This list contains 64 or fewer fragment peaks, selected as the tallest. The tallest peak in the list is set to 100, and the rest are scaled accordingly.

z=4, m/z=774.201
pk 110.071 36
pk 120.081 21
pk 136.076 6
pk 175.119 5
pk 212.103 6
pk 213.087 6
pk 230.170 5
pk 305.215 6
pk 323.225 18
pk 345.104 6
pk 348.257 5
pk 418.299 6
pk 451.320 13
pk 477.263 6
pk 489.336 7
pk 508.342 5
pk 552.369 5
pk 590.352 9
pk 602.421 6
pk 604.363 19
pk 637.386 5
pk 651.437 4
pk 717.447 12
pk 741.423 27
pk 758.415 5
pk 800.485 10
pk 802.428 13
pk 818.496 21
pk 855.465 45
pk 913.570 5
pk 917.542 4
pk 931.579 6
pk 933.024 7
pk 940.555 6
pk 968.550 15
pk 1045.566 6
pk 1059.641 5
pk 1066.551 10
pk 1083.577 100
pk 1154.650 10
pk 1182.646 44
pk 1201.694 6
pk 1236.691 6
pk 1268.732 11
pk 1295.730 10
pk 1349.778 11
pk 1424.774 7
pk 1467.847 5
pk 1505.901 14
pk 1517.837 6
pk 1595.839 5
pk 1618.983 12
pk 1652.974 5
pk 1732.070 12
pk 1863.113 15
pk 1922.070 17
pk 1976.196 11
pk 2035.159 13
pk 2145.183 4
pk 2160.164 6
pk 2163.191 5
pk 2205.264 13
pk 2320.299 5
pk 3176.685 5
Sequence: [TMTpro]-ALLDTLQLGPDALTVHLTHEVTK[TMTpro] 0.98
PTMs: a TMTpro tag on the N-terminus and a TMTpro tag on K23
Calculated mass: 3092.7731 Da
Share of listed intensity explained: 28%
Cleavages seen: 14 of 22
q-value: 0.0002
Neutral mass: 3092.775 Da
Residues the ladder does not order: A1-L2, P10-D11, A12-V15, H16-T18, H19-E20
Interpreted peaks:
110.071 → imm. H
818.496 → b5
1922.070 → y15
451.320 → y1
2035.159 → y16
717.447 → b4
1268.732 → y8
1349.778 → y9-H2O
800.485 → b5-H2O
489.336 → b2
933.024 → y14 2+
305.215 → cleaved tag
931.579 → b6
602.421 → b3
1059.641 → b7
1652.974 → y12
348.257 → a1
552.369 → y2
913.570 → b6-H2O
651.437 → y3
917.542 → y5

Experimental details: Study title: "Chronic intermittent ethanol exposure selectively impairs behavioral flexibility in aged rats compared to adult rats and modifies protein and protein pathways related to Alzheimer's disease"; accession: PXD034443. Sample: Rattus norvegicus. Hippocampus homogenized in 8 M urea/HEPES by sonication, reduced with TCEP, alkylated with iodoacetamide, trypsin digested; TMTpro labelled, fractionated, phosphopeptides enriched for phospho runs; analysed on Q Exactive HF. Conditions of this sample: material: hippocampus; time: aged (70 weeks old at start); tmt mix: ethanol gavage and water gavage rats; fraction: 11. enzyme=trypsin. Instrument for these spectra: Q Exactive HF.